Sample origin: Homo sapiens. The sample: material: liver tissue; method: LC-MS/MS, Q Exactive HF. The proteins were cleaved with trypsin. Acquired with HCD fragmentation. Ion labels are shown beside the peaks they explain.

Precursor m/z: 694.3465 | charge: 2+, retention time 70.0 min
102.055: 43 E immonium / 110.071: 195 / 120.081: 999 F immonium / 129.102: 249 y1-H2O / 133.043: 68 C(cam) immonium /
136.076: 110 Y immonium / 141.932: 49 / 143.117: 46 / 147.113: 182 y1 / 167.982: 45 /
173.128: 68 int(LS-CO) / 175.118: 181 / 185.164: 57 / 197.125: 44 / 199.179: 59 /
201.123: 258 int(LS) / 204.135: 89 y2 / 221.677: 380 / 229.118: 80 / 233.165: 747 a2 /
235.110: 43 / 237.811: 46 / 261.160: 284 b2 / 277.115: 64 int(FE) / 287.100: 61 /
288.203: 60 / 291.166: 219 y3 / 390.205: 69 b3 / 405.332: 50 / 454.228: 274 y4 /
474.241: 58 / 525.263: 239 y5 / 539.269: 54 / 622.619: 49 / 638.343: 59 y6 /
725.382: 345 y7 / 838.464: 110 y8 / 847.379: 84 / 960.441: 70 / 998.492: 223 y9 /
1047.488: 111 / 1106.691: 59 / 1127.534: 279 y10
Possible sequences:
1) LFEC[Carbamidomethyl]LSLAYSGK, probability 90%
Modifications: carbamidomethylation on C4
Elemental formula: C63H98N14O19S
Monoisotopic mass: 1386.6853 Da
Mass error: -5.0 ppm
Matched intensity: 73%
Source protein: Carbohydrate-responsive element-binding protein (MLXIPL, Q9NP71)
Protein positions: 89-100
Organism: Homo sapiens
Precursor neutral mass: 1386.678 Da
Residues whose order the peaks leave open: L1-F2